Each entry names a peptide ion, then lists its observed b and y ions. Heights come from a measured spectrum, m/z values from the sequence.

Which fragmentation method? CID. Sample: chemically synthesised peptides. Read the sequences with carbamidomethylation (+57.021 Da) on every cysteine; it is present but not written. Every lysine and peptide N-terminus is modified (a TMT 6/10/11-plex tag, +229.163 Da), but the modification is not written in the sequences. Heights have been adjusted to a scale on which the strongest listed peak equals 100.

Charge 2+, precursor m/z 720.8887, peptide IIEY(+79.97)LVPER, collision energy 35
343.254|12 (b(1)),
401.214|39 (y(3)),
428.702|2 (y(6)++),
456.338|7 (b(2)),
493.223|3 (y(7)++),
500.283|8 (y(4)),
549.765|2 (y(8)++),
585.381|100 (b(3)),
613.367|6 (y(5)),
828.411|6 (b(4)),
856.396|9 (y(6)),
941.495|21 (b(5)),
985.439|7 (y(7)),
1040.563|60 (b(6)),
1098.523|21 (y(8)),
1266.658|9 (b(8))

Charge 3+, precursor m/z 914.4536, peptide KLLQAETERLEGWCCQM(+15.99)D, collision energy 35
281.080|2 (y(2)),
407.302|4 (b(3)++),
409.139|2 (y(3)),
471.331|7 (b(4)++),
506.850|3 (b(5)++),
569.169|5 (y(4)),
571.371|9 (b(6)++),
587.428|4 (b(1)),
621.895|4 (b(7)++),
685.768|1 (y(10)++),
686.416|7 (b(8)++),
700.512|2 (b(2)),
729.200|16 (y(5)),
750.289|8 (y(11)++),
764.467|21 (b(9)++),
800.813|2 (y(12)++),
813.596|5 (b(3)),
821.009|36 (b(10)++),
865.334|4 (y(13)++),
885.530|100 (b(11)++),
941.655|2 (b(4)),
972.301|10 (y(7)),
1007.080|94 (b(13)++),
1012.692|1 (b(5)),
1021.424|1 (y(16)++),
1077.966|1 (y(17)++),
1087.096|15 (b(14)++),
1101.343|3 (y(8)),
1141.734|4 (b(6)),
1167.111|8 (b(15)++),
1214.427|2 (y(9)),
1231.140|40 (b(16)++),
1242.782|1 (b(7)),
1370.529|2 (y(10)),
1371.825|4 (b(8)),
1499.571|1 (y(11)),
1600.619|1 (y(12))

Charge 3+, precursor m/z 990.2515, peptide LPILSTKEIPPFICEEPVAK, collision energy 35
343.254|35 (b(1)),
376.276|14 (y(1)),
440.307|1 (b(2)),
447.313|10 (y(2)),
546.381|3 (y(3)),
553.391|5 (b(3)),
587.821|5 (y(8)++),
606.410|6 (b(7)++),
643.434|46 (y(4)),
661.355|2 (y(9)++),
666.475|5 (b(4)),
670.931|83 (b(8)++),
709.881|5 (y(10)++),
727.473|92 (b(9)++),
753.507|7 (b(5)),
758.408|100 (y(11)++),
772.477|12 (y(5)),
776.000|9 (b(10)++),
814.950|3 (y(12)++),
824.526|4 (b(11)++),
854.555|4 (b(6)),
879.471|6 (y(13)++),
898.060|11 (b(12)++),
901.519|14 (y(6)),
954.602|16 (b(13)++),
1034.618|2 (b(14)++),
1058.100|4 (y(14)++),
1061.550|17 (y(7)),
1099.139|8 (b(15)++),
1108.624|6 (y(15)++),
1152.140|9 (y(16)++),
1163.660|44 (b(16)++),
1174.634|11 (y(8)),
1208.682|10 (y(17)++),
1211.813|3 (b(7)),
1261.721|6 (b(18)++),
1265.224|3 (y(18)++),
1297.239|8 (b(19)++),
1313.750|76 (y(19)++),
1321.702|5 (y(9)),
1340.855|15 (b(8)),
1418.755|11 (y(10)),
1453.939|41 (b(9)),
1515.808|57 (y(11)),
1628.892|3 (y(12)),
1757.935|1 (y(13)),
1795.113|1 (b(12))

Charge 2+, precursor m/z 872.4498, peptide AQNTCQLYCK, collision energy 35
301.207|25 (b(1)),
376.276|50 (y(1)),
429.266|36 (b(2)),
536.306|86 (y(2)),
543.309|25 (b(3)),
644.357|32 (b(4)),
699.370|100 (y(3)),
722.350|4 (y(9)++),
804.387|32 (b(5)),
812.454|57 (y(4)),
932.446|61 (b(6)),
940.512|32 (y(5)),
1045.530|64 (b(7)),
1100.543|50 (y(6)),
1201.591|36 (y(7)),
1208.593|68 (b(8)),
1315.634|54 (y(8)),
1368.624|25 (b(9)),
1443.692|36 (y(9))

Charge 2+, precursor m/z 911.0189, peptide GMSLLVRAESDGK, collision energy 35
287.192|2 (b(1)),
376.276|8 (y(1)),
418.232|3 (b(2)),
433.297|69 (y(2)),
493.805|2 (b(7)++),
505.264|5 (b(3)),
548.324|3 (y(3)),
593.844|6 (b(9)++),
602.348|2 (y(9)++),
618.348|7 (b(4)),
635.356|13 (y(4)),
637.360|2 (b(10)++),
658.890|6 (y(10)++),
694.874|41 (b(11)++),
702.406|3 (y(11)++),
723.385|7 (b(12)++),
731.432|14 (b(5)),
764.399|3 (y(5)),
767.927|2 (y(12)++),
830.501|10 (b(6)),
835.436|17 (y(6)),
986.602|7 (b(7)),
991.537|4 (y(7)),
1057.639|4 (b(8)),
1090.605|3 (y(8)),
1186.682|16 (b(9)),
1203.689|5 (y(9)),
1273.714|3 (b(10)),
1316.774|5 (y(10)),
1388.740|100 (b(11)),
1403.806|4 (y(11)),
1445.762|5 (b(12))

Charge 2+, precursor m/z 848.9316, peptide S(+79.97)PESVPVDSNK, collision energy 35
376.276|8 (y(1)),
396.227|1 (y(5)++),
397.169|29 (b(1)),
490.319|2 (y(2)),
537.803|1 (y(8)++),
577.351|47 (y(3)),
602.325|2 (y(9)++),
623.264|21 (b(3)),
692.378|20 (y(4)),
710.296|4 (b(4)),
791.446|100 (y(5)),
809.364|43 (b(5)),
888.499|82 (y(6)),
987.567|14 (y(7)),
1005.486|3 (b(7)),
1074.599|17 (y(8)),
1120.512|22 (b(8)),
1203.642|2 (y(9)),
1207.545|1 (b(9)),
1300.695|56 (y(10)),
1321.587|2 (b(10))

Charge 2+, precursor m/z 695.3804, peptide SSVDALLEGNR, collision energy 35
289.162|2 (y(2)),
294.659|1 (y(5)++),
317.202|4 (b(1)),
346.183|25 (y(3)),
386.719|1 (y(7)++),
404.234|6 (b(2)),
475.226|7 (y(4)),
503.303|8 (b(3)),
588.310|5 (y(5)),
618.330|100 (b(4)),
689.367|6 (b(5)),
701.394|2 (y(6)),
772.431|98 (y(7)),
802.451|24 (b(6)),
887.458|11 (y(8)),
915.535|19 (b(7)),
986.527|5 (y(9)),
1044.578|32 (b(8)),
1073.559|10 (y(10)),
1101.599|3 (b(9)),
1215.642|8 (b(10))